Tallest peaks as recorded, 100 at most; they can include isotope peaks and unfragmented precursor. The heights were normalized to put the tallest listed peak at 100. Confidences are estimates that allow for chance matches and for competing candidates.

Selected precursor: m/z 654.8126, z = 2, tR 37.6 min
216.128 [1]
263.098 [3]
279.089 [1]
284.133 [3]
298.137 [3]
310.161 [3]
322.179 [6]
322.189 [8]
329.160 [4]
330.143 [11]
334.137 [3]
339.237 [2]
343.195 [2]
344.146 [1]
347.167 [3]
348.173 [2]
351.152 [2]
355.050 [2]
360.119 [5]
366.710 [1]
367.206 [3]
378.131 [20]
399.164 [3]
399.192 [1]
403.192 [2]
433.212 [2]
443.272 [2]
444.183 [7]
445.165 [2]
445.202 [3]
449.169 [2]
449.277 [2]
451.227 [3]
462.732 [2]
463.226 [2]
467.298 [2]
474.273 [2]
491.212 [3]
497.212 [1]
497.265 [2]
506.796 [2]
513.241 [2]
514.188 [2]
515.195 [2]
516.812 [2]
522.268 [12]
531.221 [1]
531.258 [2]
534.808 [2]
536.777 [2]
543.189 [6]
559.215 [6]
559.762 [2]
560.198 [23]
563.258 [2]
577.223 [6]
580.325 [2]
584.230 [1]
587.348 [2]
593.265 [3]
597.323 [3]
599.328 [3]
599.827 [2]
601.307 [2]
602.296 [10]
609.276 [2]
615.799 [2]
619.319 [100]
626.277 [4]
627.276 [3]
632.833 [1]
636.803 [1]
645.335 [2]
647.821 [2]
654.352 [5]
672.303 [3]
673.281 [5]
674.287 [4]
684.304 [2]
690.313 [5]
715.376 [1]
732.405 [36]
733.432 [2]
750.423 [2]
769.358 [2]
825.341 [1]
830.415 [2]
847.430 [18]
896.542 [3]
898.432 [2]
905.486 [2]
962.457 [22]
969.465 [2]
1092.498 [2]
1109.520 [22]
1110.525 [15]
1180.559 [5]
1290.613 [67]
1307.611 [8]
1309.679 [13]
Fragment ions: {"322.189": "y2 +FR", "451.227": "y3 +E", "522.268": "y4 +A", "619.319": "y5 +P", "310.161": "y5^2", "732.405": "y6 +L", "366.710": "y6^2", "847.430": "y7 +D", "962.457": "y8 +D", "1109.520": "y9 +F", "1180.559": "y10 +A", "347.167": "b3 +QAF", "577.223": "b5 +DD", "690.313": "b6 +L", "433.212": "y3-H2O", "601.307": "y5-H2O", "602.296": "y5-NH3", "715.376": "y6-NH3", "830.415": "y7-NH3", "1092.498": "y9-NH3", "329.160": "b3-H2O", "330.143": "b3-NH3", "444.183": "b4-H2O", "445.165": "b4-NH3", "559.215": "b5-H2O", "560.198": "b5-NH3", "672.303": "b6-H2O", "673.281": "b6-NH3", "769.358": "b7-H2O", "298.137": "int. PAE", "334.137": "int. AFD", "344.146": "int. DDL", "378.131": "int. FDD", "449.169": "int. AFDD", "491.212": "int. FDDL", "674.287": "b6-NH3 iso1", "1110.525": "y9 iso1"}
Suggested sequence: QAFDDLPAEFR (confidence 99%)
Chemical formula: C59H85N15O19
Calculated mass: 1307.6146 Da
Backbone bonds with an ion: 9 of 10
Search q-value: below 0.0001
Order taken from the database: F10-R11

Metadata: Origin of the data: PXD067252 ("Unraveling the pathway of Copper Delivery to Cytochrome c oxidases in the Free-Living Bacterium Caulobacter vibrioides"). The material is from Caulobacter vibrioides NA1000. Proteins were proteolysed with trypsin. Spectra from timsTOF Pro.